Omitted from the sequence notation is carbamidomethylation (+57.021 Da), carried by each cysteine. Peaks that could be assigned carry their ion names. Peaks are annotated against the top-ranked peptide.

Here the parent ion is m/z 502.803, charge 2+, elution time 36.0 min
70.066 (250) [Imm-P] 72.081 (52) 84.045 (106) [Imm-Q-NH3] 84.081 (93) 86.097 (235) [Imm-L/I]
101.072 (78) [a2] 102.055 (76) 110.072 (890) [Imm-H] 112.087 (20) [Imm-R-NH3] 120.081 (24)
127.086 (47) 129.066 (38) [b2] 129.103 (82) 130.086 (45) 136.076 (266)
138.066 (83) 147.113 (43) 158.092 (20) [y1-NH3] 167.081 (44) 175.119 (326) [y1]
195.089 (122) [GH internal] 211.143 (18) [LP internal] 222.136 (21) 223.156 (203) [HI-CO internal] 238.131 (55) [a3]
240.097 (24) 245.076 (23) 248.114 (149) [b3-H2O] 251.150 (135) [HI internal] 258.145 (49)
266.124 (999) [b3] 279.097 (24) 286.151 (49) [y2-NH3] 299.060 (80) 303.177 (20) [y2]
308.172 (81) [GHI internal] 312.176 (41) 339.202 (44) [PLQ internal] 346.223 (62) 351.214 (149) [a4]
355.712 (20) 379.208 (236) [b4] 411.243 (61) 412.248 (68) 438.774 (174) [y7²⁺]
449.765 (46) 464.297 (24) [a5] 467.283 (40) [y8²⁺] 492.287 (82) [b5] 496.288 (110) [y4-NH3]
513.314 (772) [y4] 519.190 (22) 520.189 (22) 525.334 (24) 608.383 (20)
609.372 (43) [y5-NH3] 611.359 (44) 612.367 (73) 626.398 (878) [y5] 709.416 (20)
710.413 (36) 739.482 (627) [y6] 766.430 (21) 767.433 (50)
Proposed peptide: AGHILPLQR - very high
Modified residues: none
Elemental formula: C45H77N15O11
Theoretical neutral mass: 1003.5927 Da
Cleavages seen: 7 of 8
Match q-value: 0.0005
Source protein: Maltase (DPMN_083432, A0A9D3Y8W0)
Location: 1783-1791
Organism: Dreissena polymorpha
Measured neutral mass: 1003.591 Da
Order taken from the database: P6-L7

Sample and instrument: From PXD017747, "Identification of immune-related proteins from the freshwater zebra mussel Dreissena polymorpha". Source organism: Dreissena polymorpha. The proteins underwent trypsin digestion. Recorded on Q Exactive HF.